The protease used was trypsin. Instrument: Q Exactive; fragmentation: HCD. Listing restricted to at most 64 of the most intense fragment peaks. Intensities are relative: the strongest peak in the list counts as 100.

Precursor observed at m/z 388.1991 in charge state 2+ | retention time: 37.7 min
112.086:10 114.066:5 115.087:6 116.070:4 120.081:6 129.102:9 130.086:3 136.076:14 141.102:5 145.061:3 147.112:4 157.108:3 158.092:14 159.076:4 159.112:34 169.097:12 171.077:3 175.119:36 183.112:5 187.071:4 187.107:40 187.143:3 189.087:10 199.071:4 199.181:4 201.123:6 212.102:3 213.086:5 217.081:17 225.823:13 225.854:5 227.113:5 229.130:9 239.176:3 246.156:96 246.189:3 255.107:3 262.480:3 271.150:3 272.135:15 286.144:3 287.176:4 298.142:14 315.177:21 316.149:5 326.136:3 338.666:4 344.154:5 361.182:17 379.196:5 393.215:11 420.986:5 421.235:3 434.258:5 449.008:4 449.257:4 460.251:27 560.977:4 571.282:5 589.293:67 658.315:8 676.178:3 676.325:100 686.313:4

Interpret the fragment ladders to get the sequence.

Converting the precursor at m/z 388.1991 (2+) to neutral mass gives 774.384 Da.

The y series goes from the C-terminus, and its starting value is water plus a proton (19.018):
y1 175.119: +156.101 = R
y2 246.156: +71.037 = A
y3 361.182: +115.026 = D
y4 460.251: +99.069 = V
y5 589.293: +129.042 = E
y6 676.325: +87.032 = S
The whole peptide (MH+) lies 99.07 above the last y ion, matching V

Take a proton (1.007) as the start and read the b series from the N-terminus:
b2 187.107: +186.100 = possibly S + V (order not shown)
b3 316.149: +129.042 = E

The spectrum matches VSEVDAR, whose calculated mass is 774.387 Da.

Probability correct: 0.99
Peak assignments: 112.086: imm(R-NH3), 157.108: y1-H2O, 158.092: y1-NH3, 159.076: int DA-CO, 159.112: a2, 169.097: b2-H2O, 175.119: y1, 187.071: int DA, 187.107: b2, 189.087: int SE-CO, 199.071: int SE-H2O, 217.081: int SE, 229.130: y2-NH3, 246.156: y2, 286.144: y5-H2O 2+, 298.142: b3-H2O, 316.149: b3, 338.666: y6 2+, 344.154: y3-NH3, 361.182: y3, 379.196: parent-H2O 2+, 460.251: y4, 571.282: y5-H2O, 589.293: y5, 658.315: y6-H2O, 676.325: y6